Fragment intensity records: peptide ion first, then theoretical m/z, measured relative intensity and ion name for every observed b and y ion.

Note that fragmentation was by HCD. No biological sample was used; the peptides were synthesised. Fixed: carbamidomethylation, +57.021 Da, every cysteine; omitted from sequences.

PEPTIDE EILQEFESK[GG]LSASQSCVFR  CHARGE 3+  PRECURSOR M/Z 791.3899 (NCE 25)
175.119 | 15 [y1]; 243.134 | 63 [b2]; 322.187 | 18 [y2]
356.218 | 28 [b3]; 421.256 | 6 [y3]; 442.208 | 5 [y7++]
484.277 | 11 [b4]; 577.785 | 10 [y10++]; 581.286 | 20 [y4]
613.319 | 18 [b5]; 668.318 | 71 [y5]; 698.854 | 16 [y11++]
742.370 | 54 [y12++]; 760.388 | 11 [b6]; 796.377 | 39 [y6]
806.891 | 23 [y13++]; 880.425 | 75 [y14++]; 883.409 | 98 [y7]
889.430 | 9 [b7]; 944.947 | 68 [y15++]; 954.446 | 66 [y8]
976.462 | 16 [b8]; 1008.976 | 48 [y16++]; 1041.478 | 100 [y9]
1065.518 | 68 [y17++]; 1154.562 | 38 [y10]

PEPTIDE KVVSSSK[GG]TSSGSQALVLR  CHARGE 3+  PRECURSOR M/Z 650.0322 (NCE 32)
175.119 | 22 [y1]; 228.171 | 18 [b2]; 288.203 | 26 [y2]
327.239 | 29 [b3]; 350.229 | 3 [y6++]; 387.271 | 37 [y3]
414.271 | 9 [b4]; 465.772 | 4 [y9++]; 466.264 | 5 [b8++]
500.355 | 49 [y4]; 501.303 | 8 [b5]; 509.780 | 4 [b9++]
571.393 | 68 [y5]; 588.335 | 13 [b6]; 625.323 | 4 [b12++]
680.881 | 5 [y12++]; 689.352 | 8 [b13++]; 699.451 | 42 [y6]
724.397 | 5 [y13++]; 724.871 | 9 [b14++]; 767.913 | 5 [y14++]
786.483 | 39 [y7]; 811.429 | 20 [y15++]; 843.505 | 87 [y8]
860.963 | 13 [y16++]; 910.497 | 8 [y17++]; 930.537 | 90 [y9]
931.521 | 32 [b8]; 1017.569 | 100 [y10]; 1018.553 | 38 [b9]
1118.616 | 79 [y11]; 1162.606 | 4 [b11]

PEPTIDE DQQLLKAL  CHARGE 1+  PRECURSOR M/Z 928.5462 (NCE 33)
244.093 | 30 [b2]; 331.234 | 22 [y3]; 372.151 | 100 [b3]
444.318 | 8 [y4]; 485.235 | 60 [b4]; 557.402 | 3 [y5]
598.320 | 11 [b5]; 797.452 | 18 [b7]; 813.519 | 2 [y7]

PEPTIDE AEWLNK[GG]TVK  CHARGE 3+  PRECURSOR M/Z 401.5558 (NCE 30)
147.113 | 72 [y1]; 201.087 | 73 [b2]; 246.181 | 28 [y2]
295.187 | 4 [y4++]; 347.229 | 47 [y3]; 352.208 | 4 [y5++]
387.166 | 19 [b3]; 408.751 | 10 [y6++]; 501.790 | 6 [y7++]
589.367 | 45 [y4]; 614.293 | 2 [b5]; 703.410 | 100 [y5]
816.494 | 64 [y6]

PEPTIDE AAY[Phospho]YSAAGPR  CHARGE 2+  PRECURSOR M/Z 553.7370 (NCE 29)
143.081 | 29 [b2]; 175.119 | 12 [y1]; 272.172 | 7 [y2]
329.193 | 30 [y3]; 386.111 | 68 [b3]; 400.230 | 23 [y4]
471.267 | 31 [y5]; 482.700 | 2 [y8++]; 518.218 | 33 [y9++]
549.174 | 9 [b4]; 558.299 | 75 [y6]; 636.207 | 4 [b5]
707.244 | 2 [b6]; 721.363 | 84 [y7]; 964.392 | 100 [y8]
1035.430 | 5 [y9]

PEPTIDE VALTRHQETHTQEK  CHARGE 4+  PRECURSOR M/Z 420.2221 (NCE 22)
147.113 | 1 [y1]; 171.113 | 11 [b2]; 372.188 | 4 [y6++]
465.564 | 10 [y11+++]; 468.257 | 2 [b8++]; 500.738 | 2 [y8++]
503.259 | 97 [y12+++]; 505.262 | 2 [y4]; 511.259 | 3 [b13+++]
526.938 | 100 [y13+++]; 697.842 | 3 [y11++]

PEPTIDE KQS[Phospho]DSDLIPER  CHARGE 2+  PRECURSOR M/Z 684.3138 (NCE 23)
175.119 | 8 [y1]; 257.161 | 9 [b2]; 401.214 | 100 [y3]
514.298 | 10 [y4]; 539.186 | 9 [b4]; 620.266 | 13 [y10++]
627.382 | 14 [y5]; 741.245 | 12 [b6]; 742.409 | 4 [y6]
829.441 | 15 [y7]; 854.329 | 8 [b7]; 944.468 | 10 [y8]
967.413 | 69 [b8]; 1111.467 | 11 [y9]; 1193.509 | 6 [b10]
1239.525 | 3 [y10]

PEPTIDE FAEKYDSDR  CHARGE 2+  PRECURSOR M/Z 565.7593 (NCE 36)
175.119 | 37 [y1]; 219.113 | 39 [b2]; 290.146 | 2 [y2]
320.160 | 2 [b5++]; 348.155 | 5 [b3]; 377.178 | 47 [y3]
392.185 | 19 [y6++]; 456.707 | 5 [y7++]; 492.205 | 40 [y4]
639.314 | 3 [b5]; 655.268 | 100 [y5]; 754.341 | 1 [b6]
783.363 | 45 [y6]; 912.406 | 40 [y7]; 983.443 | 15 [y8]

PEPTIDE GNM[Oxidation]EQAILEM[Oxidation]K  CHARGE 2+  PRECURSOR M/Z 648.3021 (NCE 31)
147.113 | 20 [y1]; 172.072 | 17 [b2]; 294.148 | 61 [y2]
319.107 | 28 [b3]; 423.191 | 38 [y3]; 448.150 | 11 [b4]
536.275 | 100 [y4]; 562.770 | 16 [y9++]; 576.208 | 2 [b5]
619.791 | 2 [y10++]; 647.245 | 11 [b6]; 649.359 | 41 [y5]
720.396 | 54 [y6]; 760.329 | 8 [b7]; 848.455 | 27 [y7]
873.413 | 2 [b8]; 977.497 | 32 [y8]; 1002.456 | 1 [b9]
1124.533 | 4 [y9]